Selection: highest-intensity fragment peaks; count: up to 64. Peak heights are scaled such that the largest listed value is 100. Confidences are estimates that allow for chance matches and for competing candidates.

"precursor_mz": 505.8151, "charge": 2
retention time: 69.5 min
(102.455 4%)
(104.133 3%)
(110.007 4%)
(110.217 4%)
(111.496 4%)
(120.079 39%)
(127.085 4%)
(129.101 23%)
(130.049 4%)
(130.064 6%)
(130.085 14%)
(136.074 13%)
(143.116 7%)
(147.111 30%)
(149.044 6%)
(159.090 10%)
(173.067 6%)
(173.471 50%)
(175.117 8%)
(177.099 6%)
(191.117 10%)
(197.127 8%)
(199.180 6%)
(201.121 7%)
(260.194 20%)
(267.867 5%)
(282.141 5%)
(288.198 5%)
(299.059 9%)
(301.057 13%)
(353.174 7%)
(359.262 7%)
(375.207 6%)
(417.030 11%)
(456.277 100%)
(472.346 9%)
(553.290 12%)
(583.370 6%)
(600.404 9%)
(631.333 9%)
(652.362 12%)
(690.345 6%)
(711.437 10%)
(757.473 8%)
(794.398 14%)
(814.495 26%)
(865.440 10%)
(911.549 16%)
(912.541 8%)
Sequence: VPGDLGLVLK [99%]
PTMs: none | Theoretical neutral mass: 1009.6172 Da | Precursor mass error: -1.5 ppm | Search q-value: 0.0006 | Observed mass: 1009.616 Da | Order taken from the database: D4-G6
Assignments:
129.10  y1-H2O
130.09  y1-NH3
147.11  y1
197.13  b2
260.19  y2
359.26  y3
456.28  y9^2
472.35  y4
553.29  internal PGDLGL
652.36  b7
757.47  y7
814.50  y8
911.55  y9

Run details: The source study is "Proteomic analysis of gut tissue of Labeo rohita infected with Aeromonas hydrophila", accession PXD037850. Biological source: Labeo rohita. Sample conditions: material: intestine tissue; treatment: vehicle (PBS injection); time: 48 hours post infection. The protease used was trypsin. Recorded with HCD fragmentation (instrument: Orbitrap Fusion).